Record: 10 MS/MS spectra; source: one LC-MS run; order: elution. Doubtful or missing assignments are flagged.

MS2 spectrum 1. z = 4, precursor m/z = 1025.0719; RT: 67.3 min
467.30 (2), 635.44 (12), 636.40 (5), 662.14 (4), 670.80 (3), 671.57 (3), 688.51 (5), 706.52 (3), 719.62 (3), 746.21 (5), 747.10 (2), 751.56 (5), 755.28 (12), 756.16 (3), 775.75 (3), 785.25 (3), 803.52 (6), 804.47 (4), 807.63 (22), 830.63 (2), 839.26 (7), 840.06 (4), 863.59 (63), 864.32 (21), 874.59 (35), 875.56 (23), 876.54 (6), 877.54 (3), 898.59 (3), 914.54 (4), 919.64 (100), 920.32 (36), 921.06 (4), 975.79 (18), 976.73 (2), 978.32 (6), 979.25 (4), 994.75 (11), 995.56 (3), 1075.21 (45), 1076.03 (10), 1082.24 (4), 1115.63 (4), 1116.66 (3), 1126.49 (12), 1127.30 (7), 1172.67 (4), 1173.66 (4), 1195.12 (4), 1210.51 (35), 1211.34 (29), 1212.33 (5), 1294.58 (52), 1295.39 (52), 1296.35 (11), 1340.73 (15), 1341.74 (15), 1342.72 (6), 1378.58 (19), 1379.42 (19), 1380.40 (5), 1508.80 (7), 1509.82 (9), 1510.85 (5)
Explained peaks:
ion	m/z
y18(2+)	1126.49
y20(2+)	1210.51
y22(2+)	1294.58
y22(3+)	863.59
y24(2+)	1378.58
y24(3+)	919.64
b6	706.52
b7	803.52
b8	874.59
b11	1115.63
b13(2+)	635.44
b14	1340.73
b16	1508.80
b7 13C	804.47
b8 13C	875.56
b11 13C	1116.66
b14 13C	1341.74
Possible peptides:
  (tmt)-AGPPPGPAPGSGPAPAPAPAPAQPAPAAK(tmt)AELPPGSYK(tmt) with an M+2 precursor [strong]
  (tmt)-AGPPPGPAPGSGPAPAPAPAPAQ(deam)PAPAAK(tmt)AELPPGSYK(tmt) with an M+1 precursor [very weak]
Chemical formula: C180[13C]12H299N44[15N]3O51; Matched intensity: 48%; Protein: Beta-crystallin B1 (CRYBB1, P07318); Residues whose order the peaks leave open: A1-G6, P9-S11, G12-P13, P15-A16, P17-A18, P19-A20, P21-K38

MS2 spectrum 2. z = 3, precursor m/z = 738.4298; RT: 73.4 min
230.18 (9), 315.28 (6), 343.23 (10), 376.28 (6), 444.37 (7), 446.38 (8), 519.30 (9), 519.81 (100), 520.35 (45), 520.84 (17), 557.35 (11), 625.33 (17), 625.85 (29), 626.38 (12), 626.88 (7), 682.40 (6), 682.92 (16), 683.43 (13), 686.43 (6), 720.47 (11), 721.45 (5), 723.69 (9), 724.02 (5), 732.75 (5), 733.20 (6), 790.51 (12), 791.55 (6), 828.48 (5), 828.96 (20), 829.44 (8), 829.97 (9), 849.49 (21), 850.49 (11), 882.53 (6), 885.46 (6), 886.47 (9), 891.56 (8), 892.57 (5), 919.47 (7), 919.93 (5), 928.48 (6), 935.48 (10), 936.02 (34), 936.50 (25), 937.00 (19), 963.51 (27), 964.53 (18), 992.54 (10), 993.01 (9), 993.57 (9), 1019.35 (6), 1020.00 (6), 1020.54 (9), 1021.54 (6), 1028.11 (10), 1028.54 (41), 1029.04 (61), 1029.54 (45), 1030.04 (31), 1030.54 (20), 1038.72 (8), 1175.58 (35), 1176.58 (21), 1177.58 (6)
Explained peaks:
ion	m/z
y1	376.28
y3	790.51
y4	891.56
y4(2+)	446.38
y5	1038.72
y5(2+)	519.81
y7(2+)	625.85
y8(2+)	682.92
y10(2+)	828.96
y11(2+)	885.46
y12(2+)	936.02
b1	343.23
b2	444.37
b3	557.35
b4	720.47
b5	849.49
b6	963.51
b8	1175.58
b12(2+)	919.47
y5-H2O	1020.54
a1	315.28
b4 13C	721.45
y3 13C	791.55
b5 13C	850.49
y4 13C	892.57
b6 13C	964.53
y5-H2O 13C	1021.54
b8 13C	1176.58
Possible peptides:
  (tmt)-ITLYENPN(deam)FTGK(tmt)K(tmt) [strong]
  (tmt)-ITLYEN(deam)PNFTGK(tmt)K(tmt) [very weak]
Chemical formula: C94[13C]12H168N19[15N]3O28; Matched intensity: 47%; Protein: Beta-crystallin B2 (CRYBB2, P02522); Residues whose order the peaks leave open: P7-N8, G11-K12

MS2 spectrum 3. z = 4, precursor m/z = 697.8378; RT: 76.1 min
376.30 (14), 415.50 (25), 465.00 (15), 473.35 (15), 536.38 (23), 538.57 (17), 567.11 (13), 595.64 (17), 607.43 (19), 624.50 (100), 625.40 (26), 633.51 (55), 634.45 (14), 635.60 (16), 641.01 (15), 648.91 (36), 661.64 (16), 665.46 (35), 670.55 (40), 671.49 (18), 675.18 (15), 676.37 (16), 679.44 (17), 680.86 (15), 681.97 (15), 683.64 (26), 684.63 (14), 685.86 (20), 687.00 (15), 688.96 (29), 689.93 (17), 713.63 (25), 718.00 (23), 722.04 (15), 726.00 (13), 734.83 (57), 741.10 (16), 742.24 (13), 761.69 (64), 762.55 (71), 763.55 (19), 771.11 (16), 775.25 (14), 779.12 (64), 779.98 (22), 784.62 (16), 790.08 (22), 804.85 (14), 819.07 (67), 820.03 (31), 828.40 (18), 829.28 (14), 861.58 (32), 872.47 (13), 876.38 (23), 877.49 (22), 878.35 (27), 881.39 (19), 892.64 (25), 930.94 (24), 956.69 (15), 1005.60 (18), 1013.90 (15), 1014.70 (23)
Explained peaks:
ion	m/z
y6	762.55
y8	1005.60
y15(2+)	930.94
y18(3+)	734.83
b3(2+)	415.50
b4(2+)	465.00
b5(2+)	538.57
b6(2+)	567.11
b7(2+)	624.50
b10(2+)	819.07
b11(2+)	892.64
b12(2+)	956.69
y6 13C	763.55
Possible peptides:
  (tmt)-K(tmt)LEVFGDC(cam)DNFQDHGFMN(deam)R [moderate]
  (tmt)-K(tmt)LEVFGDC(cam)DNFQDHGFMNR with an M+1 precursor [very weak]
Protein: Gamma-crystallin N (CRYGN, A0AAA9SAW0)

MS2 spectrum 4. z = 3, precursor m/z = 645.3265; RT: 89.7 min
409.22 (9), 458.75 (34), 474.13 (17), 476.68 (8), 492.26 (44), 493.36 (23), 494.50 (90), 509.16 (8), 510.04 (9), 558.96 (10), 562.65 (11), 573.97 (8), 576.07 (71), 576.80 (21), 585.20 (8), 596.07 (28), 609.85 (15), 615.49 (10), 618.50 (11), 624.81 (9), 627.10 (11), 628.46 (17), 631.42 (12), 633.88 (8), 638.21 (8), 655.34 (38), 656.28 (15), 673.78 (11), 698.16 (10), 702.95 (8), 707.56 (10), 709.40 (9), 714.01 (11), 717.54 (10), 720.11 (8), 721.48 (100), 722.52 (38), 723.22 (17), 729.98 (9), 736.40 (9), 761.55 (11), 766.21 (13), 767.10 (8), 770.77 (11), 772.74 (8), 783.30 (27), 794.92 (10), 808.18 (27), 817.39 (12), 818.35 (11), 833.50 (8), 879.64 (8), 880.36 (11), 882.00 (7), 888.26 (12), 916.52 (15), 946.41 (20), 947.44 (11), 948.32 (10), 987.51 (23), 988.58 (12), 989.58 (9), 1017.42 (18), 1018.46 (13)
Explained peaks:
ion	m/z
y4	492.26
y5	655.34
y6	783.30
y7	946.41
y8	1017.42
y8(2+)	509.16
y9(2+)	558.96
b5	631.42
b6	817.39
b7	916.52
b7(2+)	458.75
b8	987.51
b8(2+)	494.50
b9(2+)	576.07
b11(2+)	721.48
y5 13C	656.28
y7 13C	947.44
b8 13C	988.58
y8 13C	1018.46
Possible peptides:
  (tmt)-VSSGAWVAYQYPGYR with an M+1 precursor [moderate]
  (tmt)-VSSGAWVAYQ(deam)YPGYR [very weak]

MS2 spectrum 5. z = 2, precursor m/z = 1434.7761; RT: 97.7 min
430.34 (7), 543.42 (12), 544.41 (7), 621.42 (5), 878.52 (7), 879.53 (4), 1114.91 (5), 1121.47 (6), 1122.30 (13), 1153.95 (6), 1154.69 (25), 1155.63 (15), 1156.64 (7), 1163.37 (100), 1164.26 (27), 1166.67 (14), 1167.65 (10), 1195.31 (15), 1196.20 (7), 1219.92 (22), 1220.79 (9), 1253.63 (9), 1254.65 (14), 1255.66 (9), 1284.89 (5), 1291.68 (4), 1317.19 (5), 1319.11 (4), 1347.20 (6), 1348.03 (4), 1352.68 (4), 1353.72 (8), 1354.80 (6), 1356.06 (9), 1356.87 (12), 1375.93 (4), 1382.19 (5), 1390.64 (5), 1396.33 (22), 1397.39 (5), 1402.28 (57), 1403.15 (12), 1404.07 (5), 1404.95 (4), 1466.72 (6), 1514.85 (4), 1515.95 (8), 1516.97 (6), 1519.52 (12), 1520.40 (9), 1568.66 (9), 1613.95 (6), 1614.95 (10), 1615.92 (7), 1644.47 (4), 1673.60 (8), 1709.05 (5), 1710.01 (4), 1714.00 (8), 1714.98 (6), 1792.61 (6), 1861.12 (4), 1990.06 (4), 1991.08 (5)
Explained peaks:
ion	m/z
y5	621.42
y10	1254.65
y11	1353.72
y12	1466.72
y18(2+)	1163.37
y19(2+)	1219.92
b2	430.34
b3	543.42
b10	1514.85
b11	1613.95
y10 13C	1255.66
y11 13C	1354.80
Possible peptides:
  (tmt)-AELPPGSYK(tmt)LVVFEQ(deam)ENFQGR with an M+1 precursor [weak]
  (tmt)-AELPPGSYK(tmt)LVVFEQEN(deam)FQGR with an M+1 precursor [very weak]
  (tmt)-AELPPGSYK(tmt)LVVFEQENFQ(deam)GR with an M+1 precursor [very weak]
  (tmt)-AELPPGSYK(tmt)LVVFEQENFQGR with an M+2 precursor [very weak]
Protein: Beta-crystallin B1 (CRYBB1, P07318)

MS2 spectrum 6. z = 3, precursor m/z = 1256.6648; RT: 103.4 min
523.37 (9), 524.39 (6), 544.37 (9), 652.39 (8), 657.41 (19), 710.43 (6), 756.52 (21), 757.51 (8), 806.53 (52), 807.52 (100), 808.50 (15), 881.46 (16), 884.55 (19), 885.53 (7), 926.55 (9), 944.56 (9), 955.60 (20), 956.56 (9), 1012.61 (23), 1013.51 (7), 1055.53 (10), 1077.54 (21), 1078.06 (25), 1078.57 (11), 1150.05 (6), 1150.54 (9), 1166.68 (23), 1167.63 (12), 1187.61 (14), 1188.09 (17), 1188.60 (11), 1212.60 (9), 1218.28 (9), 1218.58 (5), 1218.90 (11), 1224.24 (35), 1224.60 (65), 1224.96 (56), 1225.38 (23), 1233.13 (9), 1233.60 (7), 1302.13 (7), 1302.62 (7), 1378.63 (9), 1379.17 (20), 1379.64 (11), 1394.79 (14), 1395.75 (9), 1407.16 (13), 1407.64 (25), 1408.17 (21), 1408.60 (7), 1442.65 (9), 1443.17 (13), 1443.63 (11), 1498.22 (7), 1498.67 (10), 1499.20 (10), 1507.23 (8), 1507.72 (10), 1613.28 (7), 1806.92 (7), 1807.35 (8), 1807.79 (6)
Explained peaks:
ion	m/z
y3	652.39
y8	1212.60
y14(2+)	1077.54
y16(2+)	1188.09
y19(2+)	1379.17
y20(2+)	1407.64
y21(2+)	1443.17
y22(2+)	1507.23
y24(2+)	1613.28
b4	544.37
b5	657.41
b6	756.52
b7	884.55
b8	955.60
b9	1012.61
b12	1394.79
b14(2+)	807.52
y15-H2O(2+)	1150.05
b6 13C	757.51
b7 13C	885.53
b8 13C	956.56
b9 13C	1013.51
b12 13C	1395.75
Possible peptides:
  (tmt)-AGSVLVQAGPWVGYE(-h2o)QANC(cam)K(tmt)GEQFVFEK(tmt) [very weak]

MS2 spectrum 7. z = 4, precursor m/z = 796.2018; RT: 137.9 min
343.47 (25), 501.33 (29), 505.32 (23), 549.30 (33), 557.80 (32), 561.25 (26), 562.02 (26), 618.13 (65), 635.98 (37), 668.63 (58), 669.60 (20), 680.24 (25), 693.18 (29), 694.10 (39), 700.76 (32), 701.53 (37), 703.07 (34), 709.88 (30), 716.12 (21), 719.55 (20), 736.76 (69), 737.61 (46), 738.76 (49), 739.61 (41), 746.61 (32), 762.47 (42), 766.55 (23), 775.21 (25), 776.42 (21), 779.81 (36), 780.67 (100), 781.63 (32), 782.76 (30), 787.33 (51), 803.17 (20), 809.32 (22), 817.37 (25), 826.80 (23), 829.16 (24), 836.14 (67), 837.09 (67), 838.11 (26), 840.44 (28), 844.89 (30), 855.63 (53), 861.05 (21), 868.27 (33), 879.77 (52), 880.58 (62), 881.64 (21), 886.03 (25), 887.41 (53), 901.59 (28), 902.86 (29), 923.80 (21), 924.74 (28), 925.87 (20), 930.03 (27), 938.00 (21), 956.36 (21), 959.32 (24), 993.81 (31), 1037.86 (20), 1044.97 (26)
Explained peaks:
ion	m/z
y7(2+)	501.33
y13(2+)	780.67
y15(2+)	880.58
b6	840.44
b15(2+)	855.63
b13-H2O(2+)	746.61
b14-H2O(2+)	803.17
Possible peptides:
  (tmt)-IPADVDPLAITSSLSSDGVLTVN(deam)GPRK(tmt) [moderate]

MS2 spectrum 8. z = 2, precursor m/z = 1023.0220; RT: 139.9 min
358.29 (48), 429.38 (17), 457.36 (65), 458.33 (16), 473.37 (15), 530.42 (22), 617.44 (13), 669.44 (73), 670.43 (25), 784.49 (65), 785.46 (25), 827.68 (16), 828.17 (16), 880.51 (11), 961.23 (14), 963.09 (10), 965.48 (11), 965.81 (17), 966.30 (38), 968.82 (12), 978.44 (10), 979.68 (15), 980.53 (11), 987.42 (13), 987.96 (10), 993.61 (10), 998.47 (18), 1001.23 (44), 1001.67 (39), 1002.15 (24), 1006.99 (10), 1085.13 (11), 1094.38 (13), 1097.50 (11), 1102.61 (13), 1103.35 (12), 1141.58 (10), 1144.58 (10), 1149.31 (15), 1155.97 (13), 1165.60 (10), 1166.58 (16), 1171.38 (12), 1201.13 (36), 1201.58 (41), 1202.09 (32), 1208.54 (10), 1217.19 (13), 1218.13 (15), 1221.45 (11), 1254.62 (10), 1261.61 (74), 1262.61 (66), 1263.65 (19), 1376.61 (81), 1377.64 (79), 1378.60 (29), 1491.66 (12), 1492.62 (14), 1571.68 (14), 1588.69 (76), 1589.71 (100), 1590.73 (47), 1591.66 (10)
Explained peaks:
ion	m/z
y7	880.51
y10	1261.61
y11	1376.61
y12	1491.66
y13	1588.69
b1	358.29
b2	457.36
b4	669.44
b5	784.49
b8	1165.60
a2	429.38
b2 13C	458.33
b4 13C	670.43
b5 13C	785.46
y10 13C	1262.61
y11 13C	1377.64
y12 13C	1492.62
Possible peptides:
  (tmt)-QVPN(deam)DSFFNFFSPLR [moderate]

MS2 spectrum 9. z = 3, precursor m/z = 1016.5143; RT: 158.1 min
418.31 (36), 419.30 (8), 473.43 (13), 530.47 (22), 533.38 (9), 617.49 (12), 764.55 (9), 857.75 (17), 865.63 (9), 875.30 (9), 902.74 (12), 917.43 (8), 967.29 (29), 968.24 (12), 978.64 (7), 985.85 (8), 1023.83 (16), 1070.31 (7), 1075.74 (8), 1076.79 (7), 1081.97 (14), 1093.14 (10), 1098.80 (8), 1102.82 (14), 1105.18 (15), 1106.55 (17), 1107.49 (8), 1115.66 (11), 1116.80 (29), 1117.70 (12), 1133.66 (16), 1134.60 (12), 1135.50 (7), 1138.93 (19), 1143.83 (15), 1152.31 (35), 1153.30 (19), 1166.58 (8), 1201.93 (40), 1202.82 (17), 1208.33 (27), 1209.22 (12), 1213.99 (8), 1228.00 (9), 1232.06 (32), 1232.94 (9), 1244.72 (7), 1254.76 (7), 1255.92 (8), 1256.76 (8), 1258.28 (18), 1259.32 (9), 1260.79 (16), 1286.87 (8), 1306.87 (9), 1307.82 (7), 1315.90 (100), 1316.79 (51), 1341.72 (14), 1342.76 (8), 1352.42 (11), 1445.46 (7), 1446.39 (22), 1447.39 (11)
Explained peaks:
ion	m/z
y3	418.31
y4	533.38
y9	1115.66
y10	1244.72
y12(2+)	875.30
y15(2+)	1070.31
y16(2+)	1098.80
y20(2+)	1286.87
y21(2+)	1352.42
b12(2+)	902.74
b13(2+)	967.29
b14(2+)	1023.83
b15(2+)	1116.80
b16(2+)	1152.31
b17(2+)	1201.93
b18(2+)	1258.28
b19(2+)	1315.90
b19-H2O(2+)	1306.87
y3 13C	419.30
Possible peptides:
  (tmt)-DMSGTMGFNEFK(tmt)ELWAVLN(deam)GWR [strong]
Chemical formula: C133[13C]8H209N31[15N]2O38S2; Matched intensity: 40%; Residues whose order the peaks leave open: S3-M6, F8-E10, F11-K12, G20-R22

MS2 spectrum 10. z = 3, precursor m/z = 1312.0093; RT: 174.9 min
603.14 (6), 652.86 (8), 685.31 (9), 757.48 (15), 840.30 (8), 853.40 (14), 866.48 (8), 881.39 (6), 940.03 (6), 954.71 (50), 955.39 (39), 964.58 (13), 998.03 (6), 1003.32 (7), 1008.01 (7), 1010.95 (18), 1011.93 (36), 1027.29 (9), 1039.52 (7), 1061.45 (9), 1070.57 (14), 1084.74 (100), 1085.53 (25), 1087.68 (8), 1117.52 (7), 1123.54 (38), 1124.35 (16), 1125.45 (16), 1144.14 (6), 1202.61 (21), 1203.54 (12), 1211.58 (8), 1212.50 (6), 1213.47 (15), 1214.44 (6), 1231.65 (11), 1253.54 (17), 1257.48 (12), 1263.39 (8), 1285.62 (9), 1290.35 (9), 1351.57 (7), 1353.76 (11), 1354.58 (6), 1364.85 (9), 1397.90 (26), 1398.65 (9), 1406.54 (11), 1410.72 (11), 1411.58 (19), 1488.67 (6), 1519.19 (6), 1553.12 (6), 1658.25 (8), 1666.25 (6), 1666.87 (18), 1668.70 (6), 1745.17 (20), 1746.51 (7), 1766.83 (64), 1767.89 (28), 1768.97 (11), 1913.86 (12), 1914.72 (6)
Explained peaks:
ion	m/z
y5	603.14
y9	1123.54
y12	1410.72
y16	1766.83
y17	1913.86
b6	1027.29
b8	1213.47
b12(2+)	853.40
b14(2+)	954.71
b15(2+)	1010.95
b16(2+)	1084.74
b23(2+)	1406.54
b27(2+)	1666.25
b20-H2O(2+)	1253.54
b22-H2O(2+)	1353.76
y9 13C	1124.35
b8 13C	1214.44
y16 13C	1767.89
y17 13C	1914.72
Possible peptides:
  (tmt)-LFDQFFGEHLLESDLFPASTSLSPFYLRPPSF [strong]
Chemical formula: C186[13C]4H270N39[15N]O51; Matched intensity: 46%; Protein: Alpha-crystallin B chain (CRYAB, P02510); Residues whose order the peaks leave open: L1-F6, G7-E8, H9-E12, S13-D14, P17-T20, S21-S23, P24-L27, R28-F32

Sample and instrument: Organisms in this study: Homo sapiens and Bos taurus. The sample: material: eye lens; extract: tryptic peptides, high-pH reversed-phase fraction; fraction: 4. Digestion was done with trypsin. The measurements used Orbitrap Fusion Lumos as the mass spectrometer and CID for fragmentation. Expect fragment mass errors of up to 0.5 m/z.